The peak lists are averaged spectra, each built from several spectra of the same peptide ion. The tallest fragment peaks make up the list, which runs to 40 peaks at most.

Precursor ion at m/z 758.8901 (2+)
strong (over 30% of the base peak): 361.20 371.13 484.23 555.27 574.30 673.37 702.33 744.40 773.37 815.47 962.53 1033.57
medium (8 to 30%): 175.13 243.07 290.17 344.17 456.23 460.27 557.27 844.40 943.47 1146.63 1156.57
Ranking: {"Q[Gln->pyro-Glu]MQLAFAAVNVWR": "99%"}
Modified residues: cyclisation to pyroglutamate on Q1
Formula: C70H105N19O17S
Calculated monoisotopic mass: 1515.7657 Da
Explained intensity: 94%
Cleavages seen: 9 of 12
Order not fixed by the main ion series: Q1-Q3, W12-R13
Assignments: 344.17: y2-NH3, 361.20: y2, 371.13: b3, 456.23: a4, 460.27: y3, 484.23: b4, 555.27: b5, 557.27: y4-NH3, 574.30: y4, 673.37: y5, 702.33: b6, 744.40: y6, 773.37: b7, 815.47: y7, 844.40: b8, 943.47: b9, 962.53: y8, 1033.57: y9, 1146.63: y10, 1156.57: b11

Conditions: Origin (species): Rattus norvegicus. Fragmentation used: CID.